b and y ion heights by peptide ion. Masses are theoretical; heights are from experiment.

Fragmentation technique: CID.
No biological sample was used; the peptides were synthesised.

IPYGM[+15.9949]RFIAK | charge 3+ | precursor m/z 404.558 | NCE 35
147.113/2.2(y1) 166.121/0.1(y3(2+)) 211.144/2.6(b2) 218.150/1.1(y2) 331.234/0.5(y3)
374.207/1.0(b3) 391.223/1.4(y6(2+)) 419.734/12.4(y7(2+)) 431.229/0.1(b4) 441.221/0.6(b7(2+))
478.302/0.2(y4) 497.763/0.7(b8(2+)) 501.266/27.4(y8(2+)) 533.281/2.4(b9(2+)) 549.792/100.0(y9(2+))
578.264/0.1(b5) 634.404/0.1(y5) 781.439/0.1(y6) 838.460/0.2(y7) 881.434/0.3(b7)
994.518/0.1(b8) 1001.524/0.1(y8)

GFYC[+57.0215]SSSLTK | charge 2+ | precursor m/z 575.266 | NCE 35
205.097/5.3(b2) 248.160/5.3(y2) 268.158/0.1(y5(2+)) 361.245/2.7(y3) 368.160/10.6(b3)
391.689/0.5(y7(2+)) 448.277/8.7(y4) 473.221/100.0(y8(2+)) 528.191/9.6(b4) 535.309/10.4(y5)
546.755/3.2(y9(2+)) 615.223/4.3(b5) 622.341/31.1(y6) 702.255/4.0(b6) 782.371/43.3(y7)
789.287/1.3(b7) 902.371/4.5(b8) 945.435/33.7(y8) 1003.419/7.6(b9)

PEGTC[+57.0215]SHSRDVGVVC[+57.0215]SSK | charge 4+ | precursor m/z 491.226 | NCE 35
147.113/3.6(y1) 227.103/10.9(b2) 234.145/4.2(y2) 241.107/2.5(y4(2+)) 284.124/1.7(b3)
290.642/12.3(y5(2+)) 321.177/8.9(y3) 338.147/1.7(b9(3+)) 340.176/2.2(y6(2+)) 368.687/1.6(y7(2+))
369.526/1.0(y10(3+)) 376.489/30.8(b10(3+)) 385.150/4.1(b7(2+)) 385.172/4.1(b4) 409.512/7.4(b11(3+))
418.221/6.0(y8(2+)) 428.519/30.2(b12(3+)) 428.666/30.2(b8(2+)) 444.223/9.0(y12(3+)) 461.542/24.7(b13(3+))
473.233/21.5(y13(3+)) 481.208/31.1(y4) 494.565/2.7(b14(3+)) 506.717/6.8(b9(2+)) 526.577/6.3(y14(3+))
545.202/2.5(b5) 547.908/5.3(b15(3+)) 553.785/6.0(y10(2+)) 560.259/7.8(y15(3+)) 564.230/6.5(b10(2+))
576.919/2.3(b16(3+)) 579.267/100.0(y16(3+)) 580.276/76.3(y5) 597.301/38.2(y11(2+)) 605.930/4.1(b17(3+))
613.765/8.5(b11(2+)) 632.234/2.3(b6) 642.275/54.3(b12(2+)) 665.830/12.5(y12(2+)) 679.344/11.7(y6)
691.810/58.1(b13(2+)) 709.346/16.1(y13(2+)) 736.366/14.4(y7) 741.344/16.5(b14(2+)) 769.293/0.4(b7)
789.362/6.5(y14(2+)) 821.359/1.6(b15(2+)) 835.434/16.3(y8) 856.325/2.6(b8) 864.875/1.8(b16(2+))
868.396/0.2(y16(2+)) 932.917/0.4(y17(2+)) 950.461/0.7(y9) 1012.427/0.4(b9)

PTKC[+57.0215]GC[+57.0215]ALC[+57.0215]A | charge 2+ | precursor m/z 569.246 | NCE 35
199.108/6.2(b2) 250.086/64.4(y2) 327.203/16.8(b3) 352.646/1.6(b6(2+)) 363.170/13.2(y3)
388.165/1.5(b7(2+)) 434.207/7.3(y4) 444.707/8.4(b8(2+)) 470.196/6.9(y8(2+)) 487.233/15.7(b4)
520.720/3.1(y9(2+)) 524.722/46.1(b9(2+)) 544.255/6.0(b5) 594.237/3.1(y5) 651.259/6.4(y6)
704.285/21.7(b6) 775.323/22.6(b7) 811.290/16.3(y7) 888.407/100.0(b8) 939.385/36.6(y8)
1040.432/14.9(y9)

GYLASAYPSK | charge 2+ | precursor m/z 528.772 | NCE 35
221.092/28.0(b2) 234.145/2.8(y2) 283.153/0.1(y5(2+)) 326.669/0.2(y6(2+)) 331.198/54.6(y3)
334.176/53.9(b3) 362.187/0.5(y7(2+)) 405.213/42.8(b4) 418.729/22.1(y8(2+)) 492.245/19.2(b5)
494.261/64.5(y4) 500.261/3.3(y9(2+)) 563.282/37.5(b6) 565.298/30.4(y5) 652.330/85.1(y6)
723.367/100.0(y7) 726.346/43.4(b7) 823.398/2.4(b8) 836.451/37.0(y8) 910.430/3.3(b9)

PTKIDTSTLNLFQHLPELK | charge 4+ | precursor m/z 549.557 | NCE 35
195.123/0.5(y3(2+)) 199.108/10.5(b2) 246.150/2.1(y6(3+)) 260.197/83.8(y2) 278.160/19.2(b5(2+))
300.192/1.7(y5(2+)) 327.203/11.3(b3) 328.684/6.5(b6(2+)) 337.859/2.1(y8(3+)) 368.721/10.6(y6(2+))
372.200/4.7(b7(2+)) 375.554/4.7(y9(3+)) 389.239/2.5(y3) 413.568/7.0(y10(3+)) 422.724/9.9(b8(2+))
432.751/7.7(y7(2+)) 440.287/11.2(b4) 451.263/11.5(y11(3+)) 479.266/23.1(b9(2+)) 486.292/72.1(y4)
506.285/46.9(y8(2+)) 536.288/100.0(b10(2+)) 555.314/13.5(b5) 562.827/21.4(y9(2+)) 570.646/11.7(b15(3+))
592.830/29.7(b11(2+)) 599.376/21.4(y5) 619.848/82.3(y10(2+)) 656.361/40.4(b6) 666.364/29.8(b12(2+))
666.374/29.8(y17(3+)) 676.390/91.4(y11(2+)) 683.705/4.3(b18(3+)) 700.056/44.7(y18(3+)) 726.914/46.9(y12(2+))
730.393/10.3(b13(2+)) 736.435/34.0(y6) 743.393/13.0(b7) 770.430/38.3(y13(2+)) 798.923/8.3(b14(2+))
820.954/38.4(y14(2+)) 844.441/11.0(b8) 855.465/67.0(b15(2+)) 864.494/13.3(y7) 878.467/5.5(y15(2+))
903.991/1.1(b16(2+)) 935.009/10.6(y16(2+)) 957.525/5.1(b9) 968.512/19.5(b17(2+)) 1011.562/7.7(y8)
1049.581/0.1(y18(2+)) 1071.568/4.4(b10) 1124.646/1.4(y9) 1184.652/1.5(b11) 1238.689/0.6(y10)
1331.721/0.2(b12) 1351.773/0.1(y11) 1459.779/0.1(b13) 1596.838/0.1(b14)

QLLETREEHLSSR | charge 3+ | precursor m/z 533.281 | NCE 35
175.095/1.1(y3(2+)) 175.119/1.1(y1) 231.637/0.6(y4(2+)) 242.150/4.2(b2) 262.151/1.3(y2)
300.167/8.1(y5(2+)) 349.183/12.7(y3) 364.688/19.3(y6(2+)) 371.216/0.7(b6(2+)) 429.209/0.5(y7(2+))
435.738/0.8(b7(2+)) 462.267/14.8(y4) 484.277/3.7(b4) 500.259/3.4(b8(2+)) 507.260/5.0(y8(2+))
557.784/50.0(y9(2+)) 568.788/4.5(b9(2+)) 585.324/0.9(b5) 599.326/5.9(y5) 622.305/26.9(y10(2+))
625.330/4.1(b10(2+)) 668.846/0.6(b11(2+)) 678.847/100.0(y11(2+)) 712.362/2.9(b12(2+)) 728.369/1.3(y6)
735.389/7.1(y12(2+)) 741.425/0.3(b6) 857.411/0.4(y7) 870.468/2.9(b7) 999.511/1.0(b8)

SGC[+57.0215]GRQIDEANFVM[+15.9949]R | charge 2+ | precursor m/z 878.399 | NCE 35
305.091/7.8(b3) 322.154/2.9(y2) 362.113/3.5(b4) 380.182/1.2(b7(2+)) 421.223/4.7(y3)
441.711/5.4(y7(2+)) 499.224/1.3(y8(2+)) 502.217/4.8(b9(2+)) 518.214/46.6(b5) 537.735/3.9(b10(2+))
568.291/8.8(y4) 594.757/6.4(b11(2+)) 619.795/9.6(y10(2+)) 646.273/17.1(b6) 668.291/23.1(b12(2+))
682.334/11.0(y5) 697.846/10.7(y11(2+)) 726.357/16.6(y12(2+)) 753.371/61.2(y6) 759.357/41.8(b7)
791.343/18.3(b14(2+)) 806.372/22.9(y13(2+)) 834.883/23.8(y14(2+)) 874.384/34.5(b8) 882.414/17.1(y7)
997.441/25.9(y8) 1003.426/100.0(b9) 1074.463/15.0(b10) 1110.525/10.9(y9) 1188.506/22.4(b11)
1238.583/20.4(y10) 1335.575/16.3(b12) 1394.685/0.6(y11) 1434.643/23.0(b13) 1451.706/0.7(y12)
1581.678/19.0(b14) 1611.737/0.7(y13)

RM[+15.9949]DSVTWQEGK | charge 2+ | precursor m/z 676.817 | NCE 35
204.134/14.1(y2) 303.139/1.0(b5(2+)) 304.144/4.7(b2) 324.161/0.3(y5(2+)) 333.177/21.4(y3)
419.171/42.6(b3) 424.219/2.2(y7(2+)) 446.703/4.2(b7(2+)) 461.235/13.7(y4) 506.203/9.3(b4)
510.732/5.3(b8(2+)) 575.253/10.9(b9(2+)) 598.766/0.4(y10(2+)) 603.764/9.2(b10(2+)) 605.271/36.5(b5)
647.315/60.3(y5) 706.319/39.9(b6) 748.362/34.9(y6) 847.431/9.6(y7) 892.398/51.3(b7)
934.463/100.0(y8) 1020.457/73.9(b8) 1049.490/10.9(y9) 1149.499/90.8(b9) 1196.525/7.7(y10)
1206.521/30.1(b10)

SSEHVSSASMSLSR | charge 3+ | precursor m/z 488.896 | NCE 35
175.071/4.3(b2) 175.119/4.3(y1) 188.121/0.4(y3(2+)) 221.090/1.1(b4(2+)) 231.637/2.9(y4(2+))
262.151/21.3(y2) 270.624/0.6(b5(2+)) 297.157/12.9(y5(2+)) 304.114/0.6(b3) 314.140/2.4(b6(2+))
340.673/18.7(y6(2+)) 357.656/12.4(b7(2+)) 375.235/41.7(y3) 376.192/10.6(y7(2+)) 393.175/16.4(b8(2+))
419.708/5.9(y8(2+)) 436.691/24.3(b9(2+)) 441.173/3.6(b4) 462.267/100.0(y4) 463.224/21.8(y9(2+))
502.211/13.4(b10(2+)) 540.241/3.6(b5) 545.727/32.0(b11(2+)) 581.288/0.6(y11(2+)) 593.308/36.3(y5)
602.269/13.9(b12(2+)) 627.273/4.8(b6) 645.785/5.8(b13(2+)) 645.809/5.8(y12(2+)) 680.340/20.2(y6)
689.325/0.8(y13(2+)) 714.305/4.3(b7) 751.377/1.1(y7) 785.342/16.3(b8) 838.409/0.6(y8)
872.374/13.9(b9) 925.441/0.1(y9) 1003.415/1.7(b10) 1090.447/0.6(b11)

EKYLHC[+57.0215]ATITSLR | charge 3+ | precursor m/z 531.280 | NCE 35
175.119/3.2(y1) 188.121/0.1(y3(2+)) 211.108/0.2(b3(2+)) 238.645/2.4(y4(2+)) 258.145/1.5(b2)
288.203/4.7(y2) 295.187/4.0(y5(2+)) 345.711/3.1(y6(2+)) 375.235/23.5(y3) 381.229/0.9(y7(2+))
416.195/4.1(b6(2+)) 421.208/2.8(b3) 451.713/10.4(b7(2+)) 461.245/21.6(y8(2+)) 476.283/100.0(y4)
502.237/8.4(b8(2+)) 529.774/3.8(y9(2+)) 558.779/12.6(b9(2+)) 586.316/11.0(y10(2+)) 589.367/48.6(y5)
609.303/5.7(b10(2+)) 652.819/0.5(b11(2+)) 667.848/76.4(y11(2+)) 671.351/7.0(b5) 690.414/46.4(y6)
709.361/2.0(b12(2+)) 761.452/18.9(y7) 831.382/0.7(b6) 902.419/1.0(b7) 921.482/8.8(y8)
1003.467/0.7(b8) 1058.541/0.4(y9) 1116.551/0.1(b9)

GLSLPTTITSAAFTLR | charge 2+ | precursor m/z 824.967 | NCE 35
258.145/1.9(b3) 288.203/1.1(y2) 371.229/4.4(b4) 389.251/5.0(y3) 468.282/0.8(b5)
536.319/13.9(y4) 540.806/0.2(y10(2+)) 569.329/1.3(b6) 591.330/0.3(y11(2+)) 607.356/16.3(y5)
639.856/57.3(y12(2+)) 670.377/4.1(b7) 678.393/20.2(y6) 696.398/13.1(y13(2+)) 739.914/4.9(y14(2+))
765.425/36.0(y7) 783.461/10.5(b8) 796.456/0.5(y15(2+)) 866.473/57.6(y8) 884.509/4.4(b9)
971.541/6.5(b10) 979.557/15.2(y9) 1042.578/7.3(b11) 1080.605/7.7(y10) 1113.615/6.4(b12)
1181.652/4.6(y11) 1260.683/7.2(b13) 1278.705/100.0(y12) 1391.789/0.6(y13) 1474.815/1.6(b15)
1478.821/0.2(y14)

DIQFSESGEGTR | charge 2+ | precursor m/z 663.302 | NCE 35
229.118/9.6(b2) 276.167/6.1(y2) 333.188/20.3(y3) 357.177/37.3(b3) 368.167/0.2(y7(2+))
411.683/1.2(y8(2+)) 462.231/9.8(y4) 485.217/0.3(y9(2+)) 504.245/34.1(b4) 519.252/36.8(y5)
549.247/100.0(y10(2+)) 591.277/17.2(b5) 605.789/2.0(y11(2+)) 606.284/50.1(y6) 720.320/10.5(b6)
735.327/32.9(y7) 807.352/19.7(b7) 822.359/76.6(y8) 864.373/4.7(b8) 969.427/80.5(y9)
993.416/16.6(b9) 1050.438/3.2(b10) 1097.486/14.2(y10) 1151.485/6.2(b11)